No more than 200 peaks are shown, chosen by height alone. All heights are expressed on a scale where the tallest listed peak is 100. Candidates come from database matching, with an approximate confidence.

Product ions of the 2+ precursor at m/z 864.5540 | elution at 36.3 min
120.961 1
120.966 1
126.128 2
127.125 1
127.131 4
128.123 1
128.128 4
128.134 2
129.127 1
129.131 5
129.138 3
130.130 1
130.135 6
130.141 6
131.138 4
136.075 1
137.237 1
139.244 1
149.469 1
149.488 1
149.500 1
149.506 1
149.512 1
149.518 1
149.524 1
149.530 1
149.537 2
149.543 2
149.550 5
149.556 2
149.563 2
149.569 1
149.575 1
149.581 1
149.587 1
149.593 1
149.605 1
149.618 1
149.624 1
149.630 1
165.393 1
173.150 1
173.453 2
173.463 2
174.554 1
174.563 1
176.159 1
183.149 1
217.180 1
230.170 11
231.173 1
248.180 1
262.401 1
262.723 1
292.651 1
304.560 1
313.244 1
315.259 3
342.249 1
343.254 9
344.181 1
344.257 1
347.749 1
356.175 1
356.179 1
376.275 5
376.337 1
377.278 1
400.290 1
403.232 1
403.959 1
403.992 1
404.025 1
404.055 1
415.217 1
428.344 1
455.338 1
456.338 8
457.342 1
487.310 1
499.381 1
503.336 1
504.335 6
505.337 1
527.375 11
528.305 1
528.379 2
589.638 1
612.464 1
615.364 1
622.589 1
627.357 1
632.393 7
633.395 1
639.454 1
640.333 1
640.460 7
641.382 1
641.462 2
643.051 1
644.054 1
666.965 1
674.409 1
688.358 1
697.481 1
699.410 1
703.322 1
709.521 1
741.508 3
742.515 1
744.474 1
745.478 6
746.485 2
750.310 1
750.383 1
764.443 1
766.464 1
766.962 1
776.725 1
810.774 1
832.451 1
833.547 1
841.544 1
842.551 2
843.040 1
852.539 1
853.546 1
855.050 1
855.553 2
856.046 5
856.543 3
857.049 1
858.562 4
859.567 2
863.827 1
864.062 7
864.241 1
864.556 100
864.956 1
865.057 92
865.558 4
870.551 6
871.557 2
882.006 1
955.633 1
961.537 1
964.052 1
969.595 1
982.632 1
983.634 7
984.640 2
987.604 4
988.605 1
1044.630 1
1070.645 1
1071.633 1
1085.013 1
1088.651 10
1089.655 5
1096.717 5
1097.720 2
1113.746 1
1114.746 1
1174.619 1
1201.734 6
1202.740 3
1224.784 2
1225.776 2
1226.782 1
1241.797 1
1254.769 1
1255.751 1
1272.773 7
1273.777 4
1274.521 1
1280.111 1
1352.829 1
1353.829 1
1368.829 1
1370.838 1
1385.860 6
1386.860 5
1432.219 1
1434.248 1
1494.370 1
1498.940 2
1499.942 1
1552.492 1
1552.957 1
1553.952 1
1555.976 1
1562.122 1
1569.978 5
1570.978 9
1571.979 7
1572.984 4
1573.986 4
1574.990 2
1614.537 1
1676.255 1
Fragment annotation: 376.275: y1+ +K(tmt), 504.335: y2+ +Q, 632.393: y3+ +Q, 745.478: y4+ +L, 858.562: y5+ +L, 987.604: y6+ +E, 1088.651: y7+ +T, 1201.734: y8+ +I, 1272.773: y9+ +A, 1385.860: y10+ +L, 343.254: b1+ +(tmt)-L, 456.338: b2+ +L, 527.375: b3+ +A, 640.460: b4+ +I, 741.508: b5+ +T, 870.551: b6+ +E, 983.634: b7+ +L, 1096.717: b8+ +L, 1224.784: b9+ +Q, 1352.829: b10+ +Q, 487.310: y2-NH3+, 615.364: y3-NH3+, 969.595: y6-H2O+, 1070.645: y7-H2O+, 1071.633: y7-NH3+, 1254.769: y9-H2O+, 1255.751: y9-NH3+, 1368.829: y10-NH3+, 852.539: b6-H2O+, 315.259: a1+, 428.344: a2+, 499.381: a3+, 612.464: a4+, 842.551: a6+, 955.633: a7+, 855.553: precursor-H2O++, 856.046: precursor-NH3++, 864.556: precursor++, 344.181: int ITE, 415.217: int AITE, 230.170: intact tag, 126.128: reporter, 127.125: reporter, 127.131: reporter, 128.123: reporter, 128.128: reporter, 128.134: reporter, 129.127: reporter, 129.131: reporter, 129.138: reporter, 130.130: reporter, 130.135: reporter, 130.141: reporter, 131.138: reporter, 231.173: intact tag isotope, 344.257: b1+ isotope, 377.278: y1+ isotope, 457.342: b2+ isotope, 505.337: y2+ isotope, 528.379: b3+ isotope, 633.395: y3+ isotope, 641.462: b4+ isotope, 742.515: b5+ isotope, 746.485: y4+ isotope, 853.546: b6-H2O+ isotope, 856.543: precursor-NH3++ isotope, 857.049: precursor-NH3++ 2nd isotope, 859.567: y5+ isotope, 865.057: precursor++ isotope, 865.558: precursor++ 2nd isotope, 871.557: b6+ isotope, 984.640: b7+ isotope, 988.605: y6+ isotope, 1089.655: y7+ isotope, 1097.720: b8+ isotope, 1202.740: y8+ isotope, 1273.777: y9+ isotope, 1353.829: b10+ isotope, 1386.860: y10+ isotope
What it could be: {"(tmt)-LLAITELLQQK(tmt)": "99%"}
Modified residues: a TMT 6/10/11-plex tag on the N-terminus and a TMT 6/10/11-plex tag on K11; Theoretical neutral mass: 1727.0963 Da; Matched intensity: 81%; Bond coverage: 10 of 10; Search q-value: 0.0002; Protein: Ras GTPase-activating protein 1 (RASA1, P20936); Residues: 1026-1036; Species: Homo sapiens; Neutral mass: 1727.093 Da; Stretches of unproven order: none

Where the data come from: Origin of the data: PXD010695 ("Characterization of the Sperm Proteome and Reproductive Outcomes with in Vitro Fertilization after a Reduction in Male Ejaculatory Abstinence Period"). The specimen is from Homo sapiens. The enzyme used for digestion was trypsin. The instrument was Orbitrap Fusion, and the fragmentation method was HCD.